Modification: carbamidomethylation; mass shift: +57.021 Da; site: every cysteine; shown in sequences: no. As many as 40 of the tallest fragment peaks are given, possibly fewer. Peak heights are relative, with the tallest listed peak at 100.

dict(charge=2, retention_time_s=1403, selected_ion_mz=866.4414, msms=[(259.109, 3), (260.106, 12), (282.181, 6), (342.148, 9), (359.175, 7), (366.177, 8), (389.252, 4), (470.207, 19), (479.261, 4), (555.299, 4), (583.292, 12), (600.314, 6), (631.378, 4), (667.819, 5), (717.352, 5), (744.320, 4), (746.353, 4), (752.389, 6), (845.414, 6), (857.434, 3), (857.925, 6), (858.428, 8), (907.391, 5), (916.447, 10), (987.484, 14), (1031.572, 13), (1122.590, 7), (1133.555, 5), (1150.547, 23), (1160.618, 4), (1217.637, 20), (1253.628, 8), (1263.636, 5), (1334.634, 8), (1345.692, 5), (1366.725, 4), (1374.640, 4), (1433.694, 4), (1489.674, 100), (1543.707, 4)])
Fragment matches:
ion	m/z
y11	1122.590
y12	1253.628
y13	1366.725
y14 2+	752.389
b3	366.177
b4	479.261
precursor-H2O 2+	857.434
precursor-NH3 2+	857.925
precursor-NH3 2+ isotope	858.428
Best hit: EVHLMGYSQGGLITAR (confidence 0.90)
Mods: none
Mass error: -5.3 ppm
Share of listed intensity explained: 14%
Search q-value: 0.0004
Source protein: DUF676 domain-containing protein (BHS09_31185, A0AAE6G4Y3)
Protein positions: 185-200
Taxon: Myxococcus xanthus

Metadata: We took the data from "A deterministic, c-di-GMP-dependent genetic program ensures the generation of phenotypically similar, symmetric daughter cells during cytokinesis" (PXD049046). Source species: Myxococcus xanthus. Conditions of this sample: material: cells; treatment: biotin 100 µM and cephalexin 35 µg/ml; time: 4 h; medium: 1% CTT liquid medium; extract: streptavidin enrichment of biotinylated proteins, on-bead tryptic digest. Peptides were generated by digestion with trypsin. The mass spectrometer used was Orbitrap Exploris 480, with HCD as the fragmentation method.